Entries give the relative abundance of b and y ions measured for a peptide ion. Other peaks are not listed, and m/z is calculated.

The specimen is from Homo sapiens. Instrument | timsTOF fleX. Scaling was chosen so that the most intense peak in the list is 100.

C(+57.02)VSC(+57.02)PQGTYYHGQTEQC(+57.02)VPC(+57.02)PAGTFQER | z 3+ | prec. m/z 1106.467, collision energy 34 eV
507.17	100	b4
1078.44	88	b18++
1162.53	77	y10
1206.98	89	b20++
1406.12	72	y24++

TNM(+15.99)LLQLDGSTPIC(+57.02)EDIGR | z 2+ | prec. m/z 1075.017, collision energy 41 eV
363.13	98	b3
460.25	81	y4
476.22	64	b4
589.29	55	y5
589.30	67	b5
717.36	65	b6
749.32	12	y6
830.44	46	b7
945.47	54	b8
959.46	25	y8
1002.49	67	b9
1060.51	43	y9
1089.52	62	b10
1147.54	70	y10
1190.57	48	b11
1204.56	25	y11
1319.59	12	y12
1400.71	11	b13
1432.67	18	y13
1560.73	27	y14
1560.74	100	b14

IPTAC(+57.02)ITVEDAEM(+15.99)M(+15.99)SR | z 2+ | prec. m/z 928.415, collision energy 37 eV
543.26	73	b5
556.22	23	y4
656.34	51	b6
685.26	100	y5
756.30	56	y6
757.39	65	b7
856.46	55	b8
985.50	37	b9
1000.37	12	y8
1200.49	59	y10

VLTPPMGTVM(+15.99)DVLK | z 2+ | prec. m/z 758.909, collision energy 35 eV
260.20	100	y2
314.21	11	b3
359.27	54	y3
474.29	34	y4
896.49	33	b9
1009.51	32	y9
1106.56	72	y10
1203.61	35	y11
1304.66	33	y12

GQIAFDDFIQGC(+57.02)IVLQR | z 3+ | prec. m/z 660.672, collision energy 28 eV
299.17	18	b3
416.26	35	y3
487.27	30	y8++
515.33	50	y4
517.28	19	b5
543.81	44	y9++
617.34	46	y10++
628.41	24	y5
632.30	12	b6
747.33	23	b7
788.44	12	y6
805.90	44	y13++
841.42	32	y14++
845.47	100	y7
894.40	27	b8
897.96	32	y15++
973.52	49	y8
1007.48	30	b9
1086.61	20	y9
1135.54	24	b10
1348.70	5	y11

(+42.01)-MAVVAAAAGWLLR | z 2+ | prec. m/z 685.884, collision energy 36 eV
443.23	51	b4
514.27	96	b5
585.31	26	b6
644.39	82	y5
656.34	100	b7
715.42	45	y6
727.38	46	b8
786.46	39	y7
857.50	42	y8
928.54	79	y9

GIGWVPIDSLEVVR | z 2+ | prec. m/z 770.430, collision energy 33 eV
414.21	41	b4
513.28	68	b5
610.33	50	b6
615.38	84	y5
702.41	50	y6
817.44	48	y7
838.45	30	b8
925.48	22	b9
930.53	46	y8
1027.58	100	y9
1126.65	45	y10
1266.67	49	b12

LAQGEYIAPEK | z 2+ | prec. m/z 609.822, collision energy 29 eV
313.19	98	b3
370.21	76	b4
373.21	76	y3
444.25	79	y4
499.25	53	b5
557.33	65	y5
662.31	59	b6
720.39	70	y6
846.44	36	b8
849.44	100	y7
906.46	71	y8
943.49	56	b9
1034.52	88	y9
1072.53	79	b10
1105.55	67	y10

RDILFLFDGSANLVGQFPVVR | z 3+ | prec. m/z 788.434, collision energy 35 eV
272.14	7	b2
274.19	1	y2
373.26	8	y3
379.73	6	b6++
385.22	7	b3
451.27	9	y8++
453.27	11	b7++
470.31	53	y4
498.30	10	b4
507.81	10	y9++
510.78	1	b8++
539.29	10	b9++
564.83	3	y10++
582.81	14	b10++
600.35	8	y11++
617.38	21	y5
618.32	7	b11++
645.37	23	b5
675.35	20	b12++
729.89	5	y14++
731.89	58	b13++
745.44	8	y6
758.46	38	b6
781.42	15	b14++
802.46	100	y7
803.42	3	y15++
809.93	13	b15++
859.96	6	y16++
873.96	8	b16++
901.53	52	y8
905.52	17	b7
933.50	3	y17++
947.50	6	b17++
1014.61	7	y9
1020.55	14	b8
1077.57	7	b9
1095.09	7	b20++
1128.65	6	y10
1164.60	14	b10
1199.69	4	y11
1235.64	15	b11
1343.74	5	y13
1349.68	5	b12
1462.77	3	b13
1561.84	3	b14

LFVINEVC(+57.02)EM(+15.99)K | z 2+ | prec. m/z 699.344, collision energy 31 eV
261.16	33	b2
360.23	76	b3
473.31	68	b4
583.22	37	y4
587.36	41	b5
682.29	37	y5
811.33	36	y6
925.38	100	y7
1038.46	37	y8
1104.54	22	b9
1137.53	33	y9
1284.60	30	y10

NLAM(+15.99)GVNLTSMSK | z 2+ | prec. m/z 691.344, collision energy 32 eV
299.17	53	b3
446.21	56	b4
452.22	13	y4
503.23	75	b5
553.27	30	y5
602.30	72	b6
780.39	100	y7
829.42	34	b8
879.46	70	y8
930.47	35	b9
936.48	76	y9
1017.50	91	b10
1083.52	52	y10
1154.55	63	y11

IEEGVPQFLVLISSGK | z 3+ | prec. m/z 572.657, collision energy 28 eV
291.17	8	y3
302.69	18	y6++
378.20	21	y4
429.20	19	b4
491.28	42	y5
528.27	48	b5
594.85	100	y11++
604.37	30	y6
625.32	10	b6
703.43	86	y7
737.42	23	y14++
753.38	21	b7
816.52	19	y8
900.45	26	b8
963.59	46	y9
1013.53	16	b9
1112.60	7	b10
1188.70	12	y11

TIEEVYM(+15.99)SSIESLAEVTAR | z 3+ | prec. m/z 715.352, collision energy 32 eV
347.20	49	y3
446.27	95	y4
473.22	47	b4
572.29	39	b5
575.31	53	y5
646.35	100	y6
759.44	52	y7
786.88	83	y14++
846.47	45	y8
882.39	60	b7
975.51	25	y9
1088.59	29	y10
1169.54	11	b10
1298.58	23	b11